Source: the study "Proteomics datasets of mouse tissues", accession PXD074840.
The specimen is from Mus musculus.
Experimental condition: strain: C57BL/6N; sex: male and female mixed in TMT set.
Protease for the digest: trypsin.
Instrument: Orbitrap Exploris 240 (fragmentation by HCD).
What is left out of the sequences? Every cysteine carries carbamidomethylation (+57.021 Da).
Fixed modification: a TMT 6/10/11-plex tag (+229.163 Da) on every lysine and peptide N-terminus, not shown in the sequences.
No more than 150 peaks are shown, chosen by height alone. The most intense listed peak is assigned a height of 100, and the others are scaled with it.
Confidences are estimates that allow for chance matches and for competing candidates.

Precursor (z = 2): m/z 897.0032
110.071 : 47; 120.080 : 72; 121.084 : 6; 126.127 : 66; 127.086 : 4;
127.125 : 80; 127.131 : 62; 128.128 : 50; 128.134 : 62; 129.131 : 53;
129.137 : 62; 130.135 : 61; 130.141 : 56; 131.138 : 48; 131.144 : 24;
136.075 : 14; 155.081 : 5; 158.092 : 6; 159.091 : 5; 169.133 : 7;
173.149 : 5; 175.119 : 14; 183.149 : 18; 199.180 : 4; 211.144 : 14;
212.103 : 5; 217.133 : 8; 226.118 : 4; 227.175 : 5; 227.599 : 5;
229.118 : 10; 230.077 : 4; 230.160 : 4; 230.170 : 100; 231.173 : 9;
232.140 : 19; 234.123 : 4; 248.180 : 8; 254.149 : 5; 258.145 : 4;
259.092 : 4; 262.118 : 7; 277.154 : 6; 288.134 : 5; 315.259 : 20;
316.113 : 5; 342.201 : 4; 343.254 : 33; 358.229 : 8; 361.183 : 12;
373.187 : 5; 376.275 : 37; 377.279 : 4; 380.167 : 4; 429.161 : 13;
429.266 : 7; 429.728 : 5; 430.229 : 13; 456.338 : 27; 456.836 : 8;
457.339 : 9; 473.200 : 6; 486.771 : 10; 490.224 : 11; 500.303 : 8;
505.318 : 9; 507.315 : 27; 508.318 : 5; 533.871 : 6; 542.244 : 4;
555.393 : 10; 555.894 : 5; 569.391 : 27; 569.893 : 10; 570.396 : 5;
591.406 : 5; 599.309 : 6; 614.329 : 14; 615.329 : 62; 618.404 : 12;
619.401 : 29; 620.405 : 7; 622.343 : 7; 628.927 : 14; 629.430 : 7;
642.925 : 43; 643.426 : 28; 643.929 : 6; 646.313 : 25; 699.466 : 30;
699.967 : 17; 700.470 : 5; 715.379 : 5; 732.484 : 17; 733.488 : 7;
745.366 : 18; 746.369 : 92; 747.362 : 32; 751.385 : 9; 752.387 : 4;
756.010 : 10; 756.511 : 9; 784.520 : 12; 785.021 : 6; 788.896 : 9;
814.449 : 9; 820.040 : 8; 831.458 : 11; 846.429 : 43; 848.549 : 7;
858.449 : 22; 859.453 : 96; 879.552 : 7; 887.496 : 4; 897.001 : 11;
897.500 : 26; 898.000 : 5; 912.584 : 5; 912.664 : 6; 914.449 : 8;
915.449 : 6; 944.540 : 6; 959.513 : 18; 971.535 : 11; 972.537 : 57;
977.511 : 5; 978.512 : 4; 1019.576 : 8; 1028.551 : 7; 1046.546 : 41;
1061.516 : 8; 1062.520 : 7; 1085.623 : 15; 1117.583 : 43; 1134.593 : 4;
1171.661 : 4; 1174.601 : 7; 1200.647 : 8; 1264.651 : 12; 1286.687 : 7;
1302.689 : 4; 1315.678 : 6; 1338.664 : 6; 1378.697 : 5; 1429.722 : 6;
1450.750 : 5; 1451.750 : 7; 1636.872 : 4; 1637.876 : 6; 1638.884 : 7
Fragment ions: 376.28 is y1; 507.32 is y2; 622.34 is y3; 751.39 is y4; 914.45 is y5; 1061.52 is y6; 1174.60 is y7; 1450.75 is y9; 343.25 is b1; 456.34 is b2; 619.40 is b3; 732.48 is b4; 879.55 is b5; 1171.66 is b7; 1286.69 is b8; 315.26 is a1; 591.41 is a3; 897.00 is parent++; 120.08 is Imm-F; 136.08 is Imm-Y; 230.17 is tag ion; 126.13 is tag reporter; 127.13 is tag reporter; 127.13 is tag reporter; 128.13 is tag reporter; 128.13 is tag reporter; 129.13 is tag reporter; 129.14 is tag reporter; 130.14 is tag reporter; 130.14 is tag reporter; 131.14 is tag reporter; 131.14 is tag reporter; 121.08 is Imm-F 13C; 231.17 is tag ion 13C; 377.28 is y1 13C; 457.34 is b2 13C; 508.32 is y2 13C; 620.41 is b3 13C; 733.49 is b4 13C; 752.39 is y4 13C; 915.45 is y5 13C; 1062.52 is y6 13C; 1451.75 is y9 13C
Assignment: ILYLFYEDMK (very high, 99%)
Modified residues: only the fixed ones; Elemental formula: C81[13C]8H135N13[15N]2O21S; Precursor error: +1.8 ppm; Bonds covered: 9 of 9; Neutral mass: 1791.992 Da